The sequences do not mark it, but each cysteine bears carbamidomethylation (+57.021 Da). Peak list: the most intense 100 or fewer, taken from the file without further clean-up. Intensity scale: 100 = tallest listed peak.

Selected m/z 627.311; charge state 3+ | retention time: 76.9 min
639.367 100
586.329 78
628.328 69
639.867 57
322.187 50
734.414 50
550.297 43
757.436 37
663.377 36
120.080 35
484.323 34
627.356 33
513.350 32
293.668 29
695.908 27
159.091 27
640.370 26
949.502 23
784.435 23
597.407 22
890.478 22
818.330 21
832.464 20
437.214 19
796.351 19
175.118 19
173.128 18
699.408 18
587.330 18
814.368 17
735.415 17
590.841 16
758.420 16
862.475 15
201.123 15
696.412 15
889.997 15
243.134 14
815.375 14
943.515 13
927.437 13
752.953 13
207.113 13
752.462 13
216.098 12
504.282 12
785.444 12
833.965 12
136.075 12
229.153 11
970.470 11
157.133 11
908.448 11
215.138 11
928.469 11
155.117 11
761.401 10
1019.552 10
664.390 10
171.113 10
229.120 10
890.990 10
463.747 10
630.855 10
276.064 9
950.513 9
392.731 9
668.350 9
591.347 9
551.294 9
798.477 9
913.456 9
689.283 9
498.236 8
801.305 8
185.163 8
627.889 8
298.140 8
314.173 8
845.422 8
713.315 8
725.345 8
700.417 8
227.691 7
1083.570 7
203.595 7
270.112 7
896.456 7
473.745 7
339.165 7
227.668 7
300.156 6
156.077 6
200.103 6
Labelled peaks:
imm. F: 120.080
y1: 175.118
y2: 322.187
y3: 437.214
y4: 550.297
y5: 663.377
b6: 689.283
y6: 734.414
y6 iso1: 735.415
b7-NH3: 801.305
b7: 818.330
y7: 862.475
y8: 949.502
y8 iso1: 950.513
Matches: {"VMNTNEEISQAILDFR": 0.99}
Modified residues: none; Formula: C80H130N22O28S; Theoretical neutral mass: 1878.9146 Da; Share of listed intensity explained: 21%; Precursor neutral mass: 1878.911 Da; Peptide ends: one end was not made by the enzyme; Stretches of unproven order: V1-E6

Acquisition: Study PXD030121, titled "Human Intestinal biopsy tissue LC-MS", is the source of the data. Derived from Homo sapiens. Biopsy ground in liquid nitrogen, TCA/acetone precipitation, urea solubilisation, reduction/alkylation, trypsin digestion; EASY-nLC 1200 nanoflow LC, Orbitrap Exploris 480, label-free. Sample details: material: colon biopsy tissue; clinical group: severe ulcerative colitis; treatment: none (no infliximab history). Proteolysis: trypsin. The spectra come from Orbitrap Exploris 480, and fragmentation was by HCD.